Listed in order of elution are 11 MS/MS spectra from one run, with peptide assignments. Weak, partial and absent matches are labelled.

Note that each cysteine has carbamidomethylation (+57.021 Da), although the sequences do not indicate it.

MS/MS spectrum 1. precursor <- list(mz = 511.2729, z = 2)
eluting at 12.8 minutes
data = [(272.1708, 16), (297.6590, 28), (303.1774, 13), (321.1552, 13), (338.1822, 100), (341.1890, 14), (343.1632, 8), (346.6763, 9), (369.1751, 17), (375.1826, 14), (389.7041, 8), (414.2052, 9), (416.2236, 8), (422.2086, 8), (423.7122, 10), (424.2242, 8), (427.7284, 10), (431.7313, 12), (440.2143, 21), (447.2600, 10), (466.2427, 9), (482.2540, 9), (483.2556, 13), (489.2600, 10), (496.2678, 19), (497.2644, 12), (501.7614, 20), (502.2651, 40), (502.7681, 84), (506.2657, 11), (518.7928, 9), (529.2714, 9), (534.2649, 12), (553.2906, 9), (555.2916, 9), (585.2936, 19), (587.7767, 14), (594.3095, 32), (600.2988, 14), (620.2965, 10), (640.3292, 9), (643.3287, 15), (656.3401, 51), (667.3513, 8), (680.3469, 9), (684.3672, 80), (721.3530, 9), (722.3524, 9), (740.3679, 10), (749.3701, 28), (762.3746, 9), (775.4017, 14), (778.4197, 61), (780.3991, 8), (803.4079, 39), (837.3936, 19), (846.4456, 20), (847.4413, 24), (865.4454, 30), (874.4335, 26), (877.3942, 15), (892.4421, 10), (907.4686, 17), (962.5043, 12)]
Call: RSPLTEYR, outside chance, 35%
Matched peaks: 338.1822 = y2 +YR | 778.4197 = y6 | 389.7041 = y6^2+ | 865.4454 = y7 +S | 341.1890 = b3 +RSP | 684.3672 = b6 +LTE | 847.4413 = b7 +Y | 424.2242 = b7^2+ | 321.1552 = y2-NH3 | 667.3513 = b6-NH3 | 502.2651 = precursor-H2O^2+ | 502.7681 = precursor-NH3^2+

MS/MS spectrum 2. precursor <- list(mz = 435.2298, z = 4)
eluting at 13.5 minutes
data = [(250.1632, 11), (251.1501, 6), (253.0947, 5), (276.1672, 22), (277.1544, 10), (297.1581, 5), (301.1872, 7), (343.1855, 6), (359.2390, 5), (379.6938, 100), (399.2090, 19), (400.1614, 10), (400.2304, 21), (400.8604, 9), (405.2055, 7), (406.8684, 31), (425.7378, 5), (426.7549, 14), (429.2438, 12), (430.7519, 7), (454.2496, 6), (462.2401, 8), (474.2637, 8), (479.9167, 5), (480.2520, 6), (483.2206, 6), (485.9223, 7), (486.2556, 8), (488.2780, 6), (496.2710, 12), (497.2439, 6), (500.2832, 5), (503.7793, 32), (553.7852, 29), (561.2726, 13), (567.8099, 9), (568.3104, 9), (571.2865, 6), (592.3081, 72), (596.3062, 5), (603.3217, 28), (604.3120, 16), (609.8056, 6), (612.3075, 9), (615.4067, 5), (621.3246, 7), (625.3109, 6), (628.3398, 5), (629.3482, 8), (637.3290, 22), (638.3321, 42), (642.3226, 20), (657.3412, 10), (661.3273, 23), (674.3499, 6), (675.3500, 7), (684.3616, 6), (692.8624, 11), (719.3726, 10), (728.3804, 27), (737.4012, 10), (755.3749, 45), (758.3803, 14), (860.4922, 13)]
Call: NARTAGRPDVPDEALR, outside chance, 25%
Matched peaks: 359.2390 = y3 +ALR | 488.2780 = y4 +E | 603.3217 = y5 +D | 571.2865 = b6 | 568.3104 = b11^2+ | 604.3120 = y11-NH3^2+ | 496.2710 = b5-H2O | 497.2439 = b5-NH3

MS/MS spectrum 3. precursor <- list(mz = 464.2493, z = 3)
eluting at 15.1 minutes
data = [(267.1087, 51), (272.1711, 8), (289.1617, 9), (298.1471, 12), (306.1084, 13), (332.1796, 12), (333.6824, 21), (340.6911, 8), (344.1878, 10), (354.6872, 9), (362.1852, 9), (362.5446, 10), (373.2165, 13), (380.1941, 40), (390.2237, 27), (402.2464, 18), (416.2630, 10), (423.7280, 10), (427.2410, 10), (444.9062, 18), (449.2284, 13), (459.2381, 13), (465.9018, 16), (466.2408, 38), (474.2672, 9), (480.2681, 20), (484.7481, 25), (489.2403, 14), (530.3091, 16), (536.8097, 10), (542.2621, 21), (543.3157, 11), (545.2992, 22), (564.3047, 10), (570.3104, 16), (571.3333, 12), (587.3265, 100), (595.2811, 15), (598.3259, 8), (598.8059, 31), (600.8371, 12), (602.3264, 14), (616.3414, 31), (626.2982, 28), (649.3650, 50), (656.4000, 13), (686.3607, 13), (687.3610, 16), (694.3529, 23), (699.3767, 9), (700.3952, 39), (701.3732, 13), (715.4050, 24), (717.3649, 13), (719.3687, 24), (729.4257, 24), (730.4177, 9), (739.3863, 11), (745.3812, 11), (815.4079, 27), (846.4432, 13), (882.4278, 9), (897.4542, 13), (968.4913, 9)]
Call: unknown

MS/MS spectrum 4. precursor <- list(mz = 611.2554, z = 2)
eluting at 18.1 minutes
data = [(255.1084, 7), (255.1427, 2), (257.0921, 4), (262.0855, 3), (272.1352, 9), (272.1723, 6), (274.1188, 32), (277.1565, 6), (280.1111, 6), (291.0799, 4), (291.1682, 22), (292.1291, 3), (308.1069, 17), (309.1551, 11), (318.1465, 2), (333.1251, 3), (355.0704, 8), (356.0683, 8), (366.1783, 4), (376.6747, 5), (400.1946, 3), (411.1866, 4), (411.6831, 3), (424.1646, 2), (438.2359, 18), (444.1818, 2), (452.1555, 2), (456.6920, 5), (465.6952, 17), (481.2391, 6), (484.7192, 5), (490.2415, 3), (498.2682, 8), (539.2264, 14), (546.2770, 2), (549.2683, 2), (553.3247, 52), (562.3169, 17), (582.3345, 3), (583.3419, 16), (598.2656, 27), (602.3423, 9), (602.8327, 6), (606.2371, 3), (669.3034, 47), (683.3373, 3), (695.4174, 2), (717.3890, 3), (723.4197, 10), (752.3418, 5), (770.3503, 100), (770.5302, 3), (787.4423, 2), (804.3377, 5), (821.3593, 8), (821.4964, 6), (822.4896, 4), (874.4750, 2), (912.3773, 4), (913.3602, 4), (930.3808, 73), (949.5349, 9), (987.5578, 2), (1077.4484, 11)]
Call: GSFCTACFSGK, secure, 98%
Modifications: only the fixed ones; Precursor mass error: +0.7 ppm; Intensity explained: 61%
Matched peaks: 291.1682 = y3 +SGK | 438.2359 = y4 +F | 598.2656 = y5 +C | 669.3034 = y6 +A | 770.3503 = y7 +T | 930.3808 = y8 +C | 465.6952 = y8^2+ | 1077.4484 = y9 +F | 539.2264 = y9^2+ | 292.1291 = b3 +GSF | 452.1555 = b4 +C | 752.3418 = y7-H2O | 376.6747 = y7-H2O^2+ | 912.3773 = y8-H2O | 913.3602 = y8-NH3 | 456.6920 = y8-H2O^2+ | 274.1188 = b3-H2O | 606.2371 = b6-H2O | 424.1646 = a4 | 262.0855 = int(CT) | 280.1111 = int(FC-CO) | 308.1069 = int(FC) | 333.1251 = int(CTA)

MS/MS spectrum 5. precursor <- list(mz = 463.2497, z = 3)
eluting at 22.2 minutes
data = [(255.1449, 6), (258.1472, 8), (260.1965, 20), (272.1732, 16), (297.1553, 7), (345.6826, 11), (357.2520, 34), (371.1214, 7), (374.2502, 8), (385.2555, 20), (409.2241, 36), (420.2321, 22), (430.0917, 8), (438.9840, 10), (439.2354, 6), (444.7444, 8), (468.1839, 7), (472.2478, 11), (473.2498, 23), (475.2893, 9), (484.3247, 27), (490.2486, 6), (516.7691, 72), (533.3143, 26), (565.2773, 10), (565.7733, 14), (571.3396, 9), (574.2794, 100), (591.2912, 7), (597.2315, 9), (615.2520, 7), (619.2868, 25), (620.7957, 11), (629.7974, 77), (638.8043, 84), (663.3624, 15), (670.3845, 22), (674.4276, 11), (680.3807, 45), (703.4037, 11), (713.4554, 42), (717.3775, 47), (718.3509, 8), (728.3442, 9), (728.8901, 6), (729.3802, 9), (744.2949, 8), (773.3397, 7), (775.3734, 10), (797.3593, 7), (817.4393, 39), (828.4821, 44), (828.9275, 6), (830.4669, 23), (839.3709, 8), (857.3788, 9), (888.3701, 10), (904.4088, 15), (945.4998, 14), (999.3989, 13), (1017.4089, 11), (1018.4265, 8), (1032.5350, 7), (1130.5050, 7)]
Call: no reliable match
Seems to contain ions of: IEDSGAHFLCIK, charge 3, m/z 463.90; its peaks: 260.1965 = y2 | 533.3143 = y4 | 680.3807 = y5 | 817.4393 = y6 | 857.3788 = b8 | 945.4998 = y8 | 1032.5350 = y9

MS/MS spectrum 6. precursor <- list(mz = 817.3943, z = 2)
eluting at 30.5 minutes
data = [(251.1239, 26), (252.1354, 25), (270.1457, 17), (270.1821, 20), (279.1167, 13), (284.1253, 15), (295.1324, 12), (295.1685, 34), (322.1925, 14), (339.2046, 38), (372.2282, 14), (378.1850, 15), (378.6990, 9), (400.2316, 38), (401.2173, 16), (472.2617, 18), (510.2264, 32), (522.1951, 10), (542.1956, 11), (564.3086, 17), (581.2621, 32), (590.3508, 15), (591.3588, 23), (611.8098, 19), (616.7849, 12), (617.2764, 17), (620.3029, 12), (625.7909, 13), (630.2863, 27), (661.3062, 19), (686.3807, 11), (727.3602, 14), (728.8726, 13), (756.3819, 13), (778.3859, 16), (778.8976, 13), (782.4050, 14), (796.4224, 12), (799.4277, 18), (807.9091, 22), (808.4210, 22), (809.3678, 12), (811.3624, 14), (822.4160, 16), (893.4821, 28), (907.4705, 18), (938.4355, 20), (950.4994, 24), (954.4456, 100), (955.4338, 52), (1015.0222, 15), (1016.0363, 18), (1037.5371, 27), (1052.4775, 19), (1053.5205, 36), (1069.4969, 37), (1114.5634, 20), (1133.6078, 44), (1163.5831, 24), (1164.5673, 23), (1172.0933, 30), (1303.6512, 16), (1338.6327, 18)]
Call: none found

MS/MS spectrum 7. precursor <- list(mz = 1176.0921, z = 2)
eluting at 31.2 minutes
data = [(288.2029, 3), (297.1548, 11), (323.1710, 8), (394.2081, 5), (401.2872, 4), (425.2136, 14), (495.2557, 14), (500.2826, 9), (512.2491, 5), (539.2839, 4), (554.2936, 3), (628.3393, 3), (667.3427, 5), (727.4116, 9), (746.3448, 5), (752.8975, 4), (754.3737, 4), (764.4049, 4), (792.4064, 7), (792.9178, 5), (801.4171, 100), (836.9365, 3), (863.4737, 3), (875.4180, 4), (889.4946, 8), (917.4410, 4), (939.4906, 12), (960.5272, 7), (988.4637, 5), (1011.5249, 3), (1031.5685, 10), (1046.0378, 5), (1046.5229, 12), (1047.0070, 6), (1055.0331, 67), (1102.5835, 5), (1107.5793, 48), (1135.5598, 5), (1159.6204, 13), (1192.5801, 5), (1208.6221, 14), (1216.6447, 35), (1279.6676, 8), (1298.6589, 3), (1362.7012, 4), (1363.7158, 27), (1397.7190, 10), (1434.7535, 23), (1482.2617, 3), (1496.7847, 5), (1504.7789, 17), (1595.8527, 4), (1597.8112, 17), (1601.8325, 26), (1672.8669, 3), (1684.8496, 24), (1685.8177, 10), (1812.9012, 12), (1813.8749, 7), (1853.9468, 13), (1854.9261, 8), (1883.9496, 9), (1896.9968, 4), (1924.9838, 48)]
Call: unidentified
Seems to contain ions of: AGLSSFGIGGTNVHVVVEEAPPQATPAPDVQPLDR, charge 3, m/z 1175.94; its peaks: 500.2826 = y4 | 628.3393 = y5 | 727.4116 = y6 | 939.4906 = y8 | 1107.5793 = y10 | 1208.6221 = y11 | 1279.6676 = y12 | 1397.7190 = b15 | 1496.7847 = b16 | 1504.7789 = y14 | 1595.8527 = b17 | 1601.8325 = y15 | 1672.8669 = y16 | 1853.9468 = b19 | 1924.9838 = b20

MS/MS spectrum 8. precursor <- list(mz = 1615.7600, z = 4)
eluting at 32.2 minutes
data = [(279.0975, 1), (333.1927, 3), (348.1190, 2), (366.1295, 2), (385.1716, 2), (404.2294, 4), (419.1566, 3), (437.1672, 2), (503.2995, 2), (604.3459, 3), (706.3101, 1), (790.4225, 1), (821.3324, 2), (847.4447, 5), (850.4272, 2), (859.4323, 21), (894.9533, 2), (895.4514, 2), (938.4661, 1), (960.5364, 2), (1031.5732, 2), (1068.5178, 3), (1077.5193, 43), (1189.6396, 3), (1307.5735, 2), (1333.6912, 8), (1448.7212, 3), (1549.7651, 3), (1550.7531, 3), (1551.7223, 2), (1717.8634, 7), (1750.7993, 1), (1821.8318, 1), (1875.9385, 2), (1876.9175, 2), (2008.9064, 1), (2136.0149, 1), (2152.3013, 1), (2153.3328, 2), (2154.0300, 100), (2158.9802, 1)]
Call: no confident match

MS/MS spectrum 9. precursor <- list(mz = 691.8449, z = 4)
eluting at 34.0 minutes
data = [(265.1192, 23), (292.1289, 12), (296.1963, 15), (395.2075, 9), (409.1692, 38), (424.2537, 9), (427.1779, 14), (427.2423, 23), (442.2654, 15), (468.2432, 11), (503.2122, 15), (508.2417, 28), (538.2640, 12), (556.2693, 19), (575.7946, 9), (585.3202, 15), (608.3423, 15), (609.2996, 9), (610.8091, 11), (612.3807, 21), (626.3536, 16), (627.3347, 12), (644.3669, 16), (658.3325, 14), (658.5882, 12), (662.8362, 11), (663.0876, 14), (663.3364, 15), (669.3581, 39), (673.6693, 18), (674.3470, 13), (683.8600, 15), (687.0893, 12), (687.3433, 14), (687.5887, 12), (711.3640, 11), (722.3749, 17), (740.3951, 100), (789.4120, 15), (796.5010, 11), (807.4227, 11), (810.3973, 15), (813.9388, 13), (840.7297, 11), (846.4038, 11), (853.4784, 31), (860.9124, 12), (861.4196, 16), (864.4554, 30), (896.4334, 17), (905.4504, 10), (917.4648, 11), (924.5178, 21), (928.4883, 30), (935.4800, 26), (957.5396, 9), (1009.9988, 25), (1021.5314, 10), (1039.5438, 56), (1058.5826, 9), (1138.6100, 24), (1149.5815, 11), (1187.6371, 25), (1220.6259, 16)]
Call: no confident match

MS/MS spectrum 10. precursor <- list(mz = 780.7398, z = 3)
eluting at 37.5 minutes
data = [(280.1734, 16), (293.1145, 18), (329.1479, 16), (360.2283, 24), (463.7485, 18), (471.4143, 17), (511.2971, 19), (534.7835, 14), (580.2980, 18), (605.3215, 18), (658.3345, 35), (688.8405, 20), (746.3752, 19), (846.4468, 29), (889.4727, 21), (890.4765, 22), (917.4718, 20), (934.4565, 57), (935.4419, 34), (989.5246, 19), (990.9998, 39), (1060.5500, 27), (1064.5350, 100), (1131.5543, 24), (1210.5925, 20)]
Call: LVFLGYRPFGTTAQMPWMPK, probable, 90%
Modifications: none; Precursor mass error: +0.7 ppm; Intensity explained: 45%
Matched peaks: 658.3345 = y5 | 934.4565 = y16^2+ | 990.9998 = y17^2+ +L | 1064.5350 = y18^2+ +F | 360.2283 = b3 +LVF | 890.4765 = b16^2+ | 688.8405 = y12-H2O^2+

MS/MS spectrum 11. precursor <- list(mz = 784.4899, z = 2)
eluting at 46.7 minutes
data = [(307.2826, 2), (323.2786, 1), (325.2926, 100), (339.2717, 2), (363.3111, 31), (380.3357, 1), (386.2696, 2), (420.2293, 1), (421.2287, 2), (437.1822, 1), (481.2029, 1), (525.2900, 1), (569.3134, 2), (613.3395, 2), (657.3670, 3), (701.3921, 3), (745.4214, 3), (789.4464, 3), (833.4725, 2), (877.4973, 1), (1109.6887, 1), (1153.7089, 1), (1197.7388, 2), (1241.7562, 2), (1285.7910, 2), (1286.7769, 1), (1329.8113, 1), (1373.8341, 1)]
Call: unidentified

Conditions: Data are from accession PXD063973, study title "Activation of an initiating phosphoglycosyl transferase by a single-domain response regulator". Source species: Myxococcus xanthus DK 1622. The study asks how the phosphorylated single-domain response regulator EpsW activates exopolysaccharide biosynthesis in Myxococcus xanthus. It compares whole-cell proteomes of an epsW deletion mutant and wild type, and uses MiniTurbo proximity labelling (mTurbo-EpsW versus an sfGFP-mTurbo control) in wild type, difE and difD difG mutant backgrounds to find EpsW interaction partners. Sample conditions: strain: DK1622 background; material: cells. Proteolysis: trypsin. Fragmentation: HCD; instrument: Orbitrap Exploris 480.